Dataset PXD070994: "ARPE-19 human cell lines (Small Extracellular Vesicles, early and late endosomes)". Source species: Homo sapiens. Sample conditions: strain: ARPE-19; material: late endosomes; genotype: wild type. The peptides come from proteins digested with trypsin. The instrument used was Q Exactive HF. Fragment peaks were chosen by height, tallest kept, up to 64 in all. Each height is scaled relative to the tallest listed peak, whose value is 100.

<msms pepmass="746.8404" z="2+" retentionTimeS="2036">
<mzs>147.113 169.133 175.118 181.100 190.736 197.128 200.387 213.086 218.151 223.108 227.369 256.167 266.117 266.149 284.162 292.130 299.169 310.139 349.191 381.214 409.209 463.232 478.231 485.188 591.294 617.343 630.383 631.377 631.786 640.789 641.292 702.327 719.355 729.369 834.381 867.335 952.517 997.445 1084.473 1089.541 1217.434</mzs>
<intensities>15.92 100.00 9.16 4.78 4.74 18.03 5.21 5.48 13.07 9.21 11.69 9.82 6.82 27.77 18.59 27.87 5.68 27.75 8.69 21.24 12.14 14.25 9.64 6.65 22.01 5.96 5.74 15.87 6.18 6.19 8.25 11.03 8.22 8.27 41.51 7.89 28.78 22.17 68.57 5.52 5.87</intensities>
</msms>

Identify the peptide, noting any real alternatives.
* (-17.03)-QTPVSYDQGANMAK, probability 99%

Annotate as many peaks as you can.
y1 (147.11) | internal-PV-28 (169.13) | internal-PV (197.13) | b2 (213.09) | y2 (218.15) | internal-PVS-18 (266.15) | internal-PVS (284.16) | b3-18 (292.13) | b3 (310.14) | y3 (349.19) | a4 (381.21) | b4 (409.21) | y4 (463.23) | b5-18 (478.23) | y6 (591.29) | y12-18^2 (631.79) | b6-18 (641.29) | y7-17 (702.33) | y7 (719.36) | y8 (834.38) | y9 (997.45) | y10 (1084.47)

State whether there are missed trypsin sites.
Count: 0.

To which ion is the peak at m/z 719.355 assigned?
Identity of m/z 719.355: y7 - the last 7 residues (QGANMAK), charge 1+.

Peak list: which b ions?
b2, b3 and b4.

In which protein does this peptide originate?
Rho-related GTP-binding protein RhoE (RND3, P61587), residues 154 to 167.